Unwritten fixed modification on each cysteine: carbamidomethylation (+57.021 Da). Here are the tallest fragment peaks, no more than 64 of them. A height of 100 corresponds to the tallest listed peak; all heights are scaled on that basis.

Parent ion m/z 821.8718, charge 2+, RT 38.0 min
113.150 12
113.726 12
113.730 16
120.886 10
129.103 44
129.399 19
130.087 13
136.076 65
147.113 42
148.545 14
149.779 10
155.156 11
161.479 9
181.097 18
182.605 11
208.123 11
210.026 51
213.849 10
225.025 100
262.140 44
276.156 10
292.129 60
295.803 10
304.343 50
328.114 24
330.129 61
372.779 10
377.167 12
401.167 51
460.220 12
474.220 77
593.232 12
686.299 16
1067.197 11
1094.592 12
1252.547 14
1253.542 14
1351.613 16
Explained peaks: y1 147.113, y2 262.140, y3 377.167, y4 474.220, y6 686.299, y11 1252.547, y12 1351.613, b2 292.129, y1-H2O 129.103, y1-NH3 130.087, b4-H2O 460.220, int(DPD) 328.114, imm Y 136.076, y11 iso1 1253.542
Candidates:
* YQVSVHENPDPDDK [confident, 99%]
Mods: none; Formula: C70H103N19O27; Theoretical neutral mass: 1641.7271 Da; Share of listed intensity explained: 46%; Bonds covered: 7 of 13; Residues the ladder does not order: Y1-Q2, S4-N8, P9-D10

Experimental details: Protein digestion was performed with trypsin. Instrument of acquisition: Q Exactive.